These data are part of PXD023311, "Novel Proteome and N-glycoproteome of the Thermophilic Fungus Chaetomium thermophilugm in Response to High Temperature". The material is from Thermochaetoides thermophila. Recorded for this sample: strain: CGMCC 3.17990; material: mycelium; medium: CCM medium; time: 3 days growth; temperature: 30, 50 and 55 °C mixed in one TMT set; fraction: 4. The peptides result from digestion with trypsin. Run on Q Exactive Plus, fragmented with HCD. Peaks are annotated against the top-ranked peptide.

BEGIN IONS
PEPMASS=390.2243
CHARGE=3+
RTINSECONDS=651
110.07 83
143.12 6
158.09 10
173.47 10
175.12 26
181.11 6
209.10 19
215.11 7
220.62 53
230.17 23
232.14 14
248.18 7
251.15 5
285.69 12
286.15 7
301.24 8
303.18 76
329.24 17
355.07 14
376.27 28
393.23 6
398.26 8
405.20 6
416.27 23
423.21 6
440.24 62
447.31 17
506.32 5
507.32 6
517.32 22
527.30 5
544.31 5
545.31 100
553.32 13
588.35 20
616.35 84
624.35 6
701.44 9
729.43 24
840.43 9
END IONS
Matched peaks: b3 (545.31), b4 (616.35), H immonium (110.07), y3 (303.18), y4 (440.24), y4²⁺ (220.62), y1 (175.12), b5 (729.43), whole tag (230.17), b2 (416.27), a3 (517.32), a4 (588.35), internal HA (209.10), b1 (329.24), y2 (232.14), y5 (553.32), y1-NH3 (158.09), a5 (701.44), y8 (840.43), b2-H2O (398.26), a1 (301.24), y3-NH3 (286.15), y2-NH3 (215.11), y4-NH3 (423.21), internal HA-CO (181.11), y6 (624.35), internal LH (251.15), b3-H2O (527.30)
Suggested sequence: [TMT6plex]-VSEALHAGR (prob. 99%)
PTMs: a TMT 6/10/11-plex tag on the N-terminus
Calculated monoisotopic mass: 1167.6563 Da
Precursor mass error: -4.5 ppm
Explained intensity: 86%
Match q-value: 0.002
Organism: Chaetomium thermophilum
Measured neutral mass: 1167.651 Da
Residues whose order the peaks leave open: none